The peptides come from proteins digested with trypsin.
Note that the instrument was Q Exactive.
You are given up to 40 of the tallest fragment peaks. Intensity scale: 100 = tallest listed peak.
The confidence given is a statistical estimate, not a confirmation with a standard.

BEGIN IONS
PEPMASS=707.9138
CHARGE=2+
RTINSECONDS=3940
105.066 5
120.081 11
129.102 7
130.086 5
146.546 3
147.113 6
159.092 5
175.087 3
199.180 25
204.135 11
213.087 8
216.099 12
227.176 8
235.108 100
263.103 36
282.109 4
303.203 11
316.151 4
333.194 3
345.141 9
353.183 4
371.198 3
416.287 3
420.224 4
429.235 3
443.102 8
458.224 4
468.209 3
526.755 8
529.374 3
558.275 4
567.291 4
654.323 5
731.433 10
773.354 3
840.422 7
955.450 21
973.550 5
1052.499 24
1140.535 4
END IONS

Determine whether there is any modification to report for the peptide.
Modifications to report: none.

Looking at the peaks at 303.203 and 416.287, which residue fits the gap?
The observed gap, 113.084, agrees with the residue mass of leucine or isoleucine (L/I), 113.084.

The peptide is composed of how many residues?
13 residues.

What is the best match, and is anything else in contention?
LLSQEISDIIVGK
Estimated probability: 0.99
Could also be: -

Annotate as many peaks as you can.
199.18,a2
303.20,y3
204.14,y2
731.43,y7
345.14,internal SQE
227.18,b2
129.10,y1-H2O
147.11,y1
973.55,y9
130.09,y1-NH3
458.22,internal LSQE
316.15,internal ISD
429.24,internal ISDI
416.29,y4
529.37,y5

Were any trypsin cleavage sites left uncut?
The peptide contains none.

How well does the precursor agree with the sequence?
Using the theoretical m/z of 707.9112, one obtains an error of +3.6 ppm.

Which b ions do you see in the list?
b2.

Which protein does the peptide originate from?
Methyl-accepting chemotaxis protein (HMPREF9195_00325, A0AA87NN47, Treponema medium), residues 215 to 227.